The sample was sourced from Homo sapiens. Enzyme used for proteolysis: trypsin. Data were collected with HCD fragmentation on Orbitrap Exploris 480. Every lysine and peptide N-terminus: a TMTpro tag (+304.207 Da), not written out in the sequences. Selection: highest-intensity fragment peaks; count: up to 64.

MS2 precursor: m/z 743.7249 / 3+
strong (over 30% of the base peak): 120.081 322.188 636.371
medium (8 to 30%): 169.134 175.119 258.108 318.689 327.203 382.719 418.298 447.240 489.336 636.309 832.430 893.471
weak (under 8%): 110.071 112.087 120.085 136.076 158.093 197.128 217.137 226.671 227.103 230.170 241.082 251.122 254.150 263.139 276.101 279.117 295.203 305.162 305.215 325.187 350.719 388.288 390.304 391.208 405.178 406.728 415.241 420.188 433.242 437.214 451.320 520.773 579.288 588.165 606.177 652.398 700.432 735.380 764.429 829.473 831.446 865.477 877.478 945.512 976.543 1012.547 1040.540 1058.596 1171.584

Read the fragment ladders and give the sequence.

For the precursor at m/z 743.7249 in charge state 3+, the neutral mass is 2228.153 Da.

Starting from water plus a proton (19.018), the y series reads from the C-terminus:
y1 175.119: +156.101 = R
y2 322.188: +147.069 = F
y3 437.214: +115.026 = a mass that would fit D
y5 579.288: +142.074 = a mass that would fit A + A
y6 636.309: +57.021 = G
y7 735.380: +99.071 = V
y8 832.430: +97.050 = P
y9 945.512: +113.082 = L/I
y10 1058.596: +113.084 = L/I
MH+ minus the last y ion: 1170.56 = residues not identified by this step

b series, read from the N-terminus, beginning at a proton (1.007):
b1 418.298: +417.291 = L/I with the terminal +304.21
b2 489.336: +71.038 = A
b3 636.371: +147.035 = M(+15.99)
b4 764.429: +128.058 = Q
b5 893.471: +129.042 = E
b6 1040.540: +147.069 = F
b7 1171.584: +131.044 = M

From these steps alone: LAM[Oxidation]QEFMLLPVG<142.074><115.026>FR. Any L could be I.

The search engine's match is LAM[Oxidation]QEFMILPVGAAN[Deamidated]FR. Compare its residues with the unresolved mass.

The gap of 142.074 is AA, calculated 142.074.
The gap of 115.026 is N[Deamidated], calculated 115.027.
Total: 2228.166 Da calculated, 2228.153 Da from the precursor.

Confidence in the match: firm
Labelled peaks: 112.087: imm. R-NH3 | 120.081: imm. F | 158.093: y1-NH3 | 169.134: int. PV-CO | 175.119: y1 | 197.128: int. PV | 251.122: int. FM-CO | 254.150: int. PVG | 258.108: int. QE | 276.101: int. M[Oxidation]Q | 279.117: int. FM | 305.162: y2-NH3 | 305.215: intact tag | 322.188: y2 | 325.187: int. PVGA | 390.304: a1 | 405.178: int. QEF | 418.298: b1 | 420.188: y3-NH3 | 437.214: y3 | 489.336: b2 | 579.288: y5 | 636.309: y6 | 636.371: b3 | 700.432: b4-CH4SO | 735.380: y7 | 764.429: b4 | 829.473: b5-CH4SO | 832.430: y8 | 865.477: a5 | 893.471: b5 | 945.512: y9 | 976.543: b6-CH4SO | 1012.547: a6 | 1040.540: b6 | 1058.596: y10 | 1171.584: b7